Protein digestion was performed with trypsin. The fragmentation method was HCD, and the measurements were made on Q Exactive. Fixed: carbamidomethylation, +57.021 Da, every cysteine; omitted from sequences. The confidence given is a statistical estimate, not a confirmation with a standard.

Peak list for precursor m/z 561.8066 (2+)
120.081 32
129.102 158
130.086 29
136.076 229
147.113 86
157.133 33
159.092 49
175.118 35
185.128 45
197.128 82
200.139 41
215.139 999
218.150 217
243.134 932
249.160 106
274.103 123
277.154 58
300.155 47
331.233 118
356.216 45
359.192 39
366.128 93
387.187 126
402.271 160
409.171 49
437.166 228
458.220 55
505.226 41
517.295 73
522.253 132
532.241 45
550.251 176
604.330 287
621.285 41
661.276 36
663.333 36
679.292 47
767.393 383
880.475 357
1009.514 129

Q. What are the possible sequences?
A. {"IEIYSDAIAK": "firm, 99%"}

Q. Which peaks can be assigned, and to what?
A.
y_1+: 147.113
y_2+: 218.150
y_3+: 331.233
y_4+: 402.271
y_5+: 517.295
y_6+: 604.330
y_7+: 767.393
y_8+: 880.475
y_9+: 1009.514
b_2+: 243.134
b_3+: 356.216
y_1-H2O+: 129.102
y_1-NH3+: 130.086
y_2-H2O+: 200.139
a_2+: 215.139
int AI-CO: 157.133
int AI: 185.128
int IY-CO: 249.160
int SDA: 274.103
int IY: 277.154
int DAI: 300.155
int YSD: 366.128
int SDAI: 387.187
int YSDA: 437.166
immonium Y: 136.076

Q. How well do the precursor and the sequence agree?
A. Against the calculated m/z of 561.8057, the error is +1.6 ppm.

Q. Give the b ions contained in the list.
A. b2 and b3.

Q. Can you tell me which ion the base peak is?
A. The peak at m/z 215.139 is assigned to a_2+, which represents the first 2 residues (IE), charge 1+, minus CO.

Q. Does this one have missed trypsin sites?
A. No.